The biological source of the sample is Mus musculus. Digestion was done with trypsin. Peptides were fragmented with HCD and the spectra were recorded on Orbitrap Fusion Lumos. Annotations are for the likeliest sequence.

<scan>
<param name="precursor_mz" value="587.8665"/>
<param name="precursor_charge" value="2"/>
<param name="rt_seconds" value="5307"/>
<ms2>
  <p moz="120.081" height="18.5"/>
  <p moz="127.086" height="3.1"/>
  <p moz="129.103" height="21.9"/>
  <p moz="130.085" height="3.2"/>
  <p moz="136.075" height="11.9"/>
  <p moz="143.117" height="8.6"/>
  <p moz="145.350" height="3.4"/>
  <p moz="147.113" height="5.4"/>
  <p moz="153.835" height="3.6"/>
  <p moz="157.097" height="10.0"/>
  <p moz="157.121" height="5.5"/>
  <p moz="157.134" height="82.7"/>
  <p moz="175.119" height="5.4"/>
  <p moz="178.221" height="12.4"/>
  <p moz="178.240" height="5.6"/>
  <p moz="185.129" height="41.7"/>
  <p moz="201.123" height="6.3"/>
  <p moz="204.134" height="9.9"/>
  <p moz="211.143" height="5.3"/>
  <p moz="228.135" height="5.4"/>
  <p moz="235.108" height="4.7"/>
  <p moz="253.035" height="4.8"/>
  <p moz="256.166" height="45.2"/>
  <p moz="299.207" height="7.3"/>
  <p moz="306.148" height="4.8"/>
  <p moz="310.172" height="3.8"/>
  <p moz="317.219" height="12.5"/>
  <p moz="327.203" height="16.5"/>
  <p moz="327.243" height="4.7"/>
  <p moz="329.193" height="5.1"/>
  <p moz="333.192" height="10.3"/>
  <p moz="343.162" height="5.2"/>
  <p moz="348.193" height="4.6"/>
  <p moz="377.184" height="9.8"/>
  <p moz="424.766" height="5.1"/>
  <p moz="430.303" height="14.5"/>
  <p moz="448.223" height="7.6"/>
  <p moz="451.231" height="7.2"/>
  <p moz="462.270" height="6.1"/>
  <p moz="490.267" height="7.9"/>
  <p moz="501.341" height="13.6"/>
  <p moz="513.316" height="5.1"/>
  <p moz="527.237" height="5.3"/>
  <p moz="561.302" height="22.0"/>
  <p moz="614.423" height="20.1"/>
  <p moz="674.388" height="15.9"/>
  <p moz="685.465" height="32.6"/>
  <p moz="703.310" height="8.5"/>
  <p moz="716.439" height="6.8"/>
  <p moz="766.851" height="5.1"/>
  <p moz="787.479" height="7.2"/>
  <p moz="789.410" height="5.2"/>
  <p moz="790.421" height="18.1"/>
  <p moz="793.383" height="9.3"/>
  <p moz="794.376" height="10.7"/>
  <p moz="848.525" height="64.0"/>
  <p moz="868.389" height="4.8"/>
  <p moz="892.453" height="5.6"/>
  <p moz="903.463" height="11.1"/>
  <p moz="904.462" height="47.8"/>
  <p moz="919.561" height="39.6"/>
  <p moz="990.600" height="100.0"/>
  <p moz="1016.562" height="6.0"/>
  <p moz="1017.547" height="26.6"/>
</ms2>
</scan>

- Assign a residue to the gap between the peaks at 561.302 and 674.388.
  The difference is 113.086, which corresponds to leucine or isoleucine (L/I), residue mass 113.084.

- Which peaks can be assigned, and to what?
  y1 (147.113); y2 (204.134); y3 (317.219); y4 (430.303); y5 (501.341); y6 (614.423); y7 (685.465); y8 (848.525); y8^2 (424.766); y9 (919.561); y10 (990.600); b2 (185.129); b3 (256.166); b4 (327.203); b5 (490.267); b6 (561.302); b7 (674.388); y1-H2O (129.103); y1-NH3 (130.085); y3-H2O (299.207); a2 (157.134); a5 (462.270); int. AY (235.108); int. AAY (306.148); int. YAL (348.193); int. AAYA (377.184); imm. Y (136.075)

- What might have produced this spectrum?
  - AIAAYALALLGK [99%]

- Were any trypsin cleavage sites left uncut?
  No missed cleavages.

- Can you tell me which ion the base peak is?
  m/z 990.600 corresponds to y10, i.e. the last 10 residues (AAYALALLGK), charge 1+.

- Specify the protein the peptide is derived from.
  Complement C3 (C3, Q2UVX4, Bos taurus), residues 1189 to 1200.

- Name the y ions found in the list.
  y1, y2, y3, y4, y5, y6, y7, y8, y9 and y10.